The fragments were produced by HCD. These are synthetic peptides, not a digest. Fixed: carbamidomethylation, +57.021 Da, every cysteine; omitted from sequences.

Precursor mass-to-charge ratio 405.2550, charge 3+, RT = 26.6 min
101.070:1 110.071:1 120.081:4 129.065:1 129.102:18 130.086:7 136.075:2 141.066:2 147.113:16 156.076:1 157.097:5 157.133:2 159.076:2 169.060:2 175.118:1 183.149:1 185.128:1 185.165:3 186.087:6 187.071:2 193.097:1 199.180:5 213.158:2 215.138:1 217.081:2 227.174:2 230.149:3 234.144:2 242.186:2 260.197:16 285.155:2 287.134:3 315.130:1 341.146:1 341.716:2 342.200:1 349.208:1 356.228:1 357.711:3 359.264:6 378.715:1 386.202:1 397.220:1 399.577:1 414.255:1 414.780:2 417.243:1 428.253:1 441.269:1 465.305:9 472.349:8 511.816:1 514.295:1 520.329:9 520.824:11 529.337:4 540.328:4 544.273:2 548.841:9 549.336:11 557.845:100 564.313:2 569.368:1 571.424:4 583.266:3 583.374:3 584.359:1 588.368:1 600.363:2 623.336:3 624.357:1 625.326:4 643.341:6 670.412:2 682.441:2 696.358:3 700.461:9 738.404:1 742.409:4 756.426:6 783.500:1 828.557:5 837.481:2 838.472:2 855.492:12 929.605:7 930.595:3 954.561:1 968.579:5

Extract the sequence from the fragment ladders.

The precursor sits at m/z 405.2550 with charge 3+, so the neutral mass is 1212.743 Da.

The y-ion series, read from the C-terminus, with a start of 19.018 (water plus a proton):
y1 147.113: +128.095 = K
y2 260.197: +113.084 = L/I
y3 359.264: +99.067 = V
y4 472.349: +113.085 = L/I
y5 571.424: +99.075 = V
y6 700.461: +129.037 = E
y7 828.557: +128.096 = K
y8 929.605: +101.048 = T
Intact peptide (MH+) less the final y ion: 284.15 = a gap that could be F + H, or Q + R

b ladder from the N-terminus, baseline proton = 1.007:
b ion 157.097: +156.090 = a gap that could be R, or G + V
b ion 285.155: +128.058 = Q
b ion 386.202: +101.047 = T
b ion 514.295: +128.093 = K
b ion 643.341: +129.046 = E
b ion 742.409: +99.068 = V
b ion 855.492: +113.083 = L/I
b ion 954.561: +99.069 = V
From the end of the b ladder to the whole peptide (MH+, less water): 241.18 = a gap that could be K + L/I

Partial sequence: {156.090}QTKEVLVLK. Leu and Ile weigh the same, so both are written L.

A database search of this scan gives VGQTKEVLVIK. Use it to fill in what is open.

156.090 Da is VG, whose residues add up to 156.090.
Its calculated mass is 1212.744 Da, and the precursor gives 1212.743.

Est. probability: 99%
Annotation: 147.113 y1, 260.197 y2, 359.264 y3, 472.349 y4, 571.424 y5, 700.461 y6, 828.557 y7, 414.780 y7 2+, 929.605 y8, 465.305 y8 2+, 529.337 y9 2+, 557.845 y10 2+, 157.097 b2, 285.155 b3, 386.202 b4, 514.295 b5, 643.341 b6, 742.409 b7, 855.492 b8, 428.253 b8 2+, 954.561 b9, 130.086 y1-NH3, 242.186 y2-H2O, 682.441 y6-H2O, 520.329 y9-H2O 2+, 520.824 y9-NH3 2+, 548.841 y10-H2O 2+, 549.336 y10-NH3 2+, 625.326 b6-H2O, 837.481 b8-H2O, 838.472 b8-NH3, 129.102 a2, 399.577 p-NH3 3+, 185.165 internal-VL-CO, 186.087 internal-GQ, 213.158 internal-VL, 230.149 internal-TK, 287.134 internal-GQT, 342.200 internal-EVL, 441.269 internal-EVLV, 101.070 imm(Q)